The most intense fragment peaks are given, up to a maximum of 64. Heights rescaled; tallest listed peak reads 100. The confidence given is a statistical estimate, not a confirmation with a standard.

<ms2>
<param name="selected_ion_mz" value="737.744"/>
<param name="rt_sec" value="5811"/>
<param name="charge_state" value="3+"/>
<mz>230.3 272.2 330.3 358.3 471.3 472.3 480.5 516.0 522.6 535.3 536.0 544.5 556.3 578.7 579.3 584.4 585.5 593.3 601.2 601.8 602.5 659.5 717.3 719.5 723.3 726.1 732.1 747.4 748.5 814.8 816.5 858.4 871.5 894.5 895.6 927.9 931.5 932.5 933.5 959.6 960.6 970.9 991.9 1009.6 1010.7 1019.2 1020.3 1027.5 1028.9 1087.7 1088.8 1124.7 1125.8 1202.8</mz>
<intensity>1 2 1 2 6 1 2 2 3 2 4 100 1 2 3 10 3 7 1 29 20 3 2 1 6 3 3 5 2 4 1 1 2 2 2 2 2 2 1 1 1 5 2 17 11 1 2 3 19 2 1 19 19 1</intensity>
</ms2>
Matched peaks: y8++ 544.5, y9++ 601.8, y10++ 659.5, b2 358.3, b3 471.3, b4 584.4, b5 747.4, b7 1009.6, b8 1124.7, y8-H2O++ 535.3, parent-H2O+++ 732.1, b3 13C 472.3, b4 13C 585.5, b5 13C 748.5, b7 13C 1010.7
Best match: [TMT6plex]-GALIYFDN[Deamidated]GATTQK[TMT6plex]PR (99%)
Chemical formula: C94[13C]8H161N23[15N]2O29 | Calculated mass: 2210.2101 Da | Order not fixed by the main ion series: G1-A2, G9-R16

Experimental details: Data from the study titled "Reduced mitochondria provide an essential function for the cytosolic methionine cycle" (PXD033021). Source species: Paratrimastix pyriformis. The sample: material: cells; tmt channels: differential centrifugation subcellular fractions (LOPIT). Enzyme: trypsin. Setup: Orbitrap Fusion, CID. Fragment tolerance: 0.5 m/z.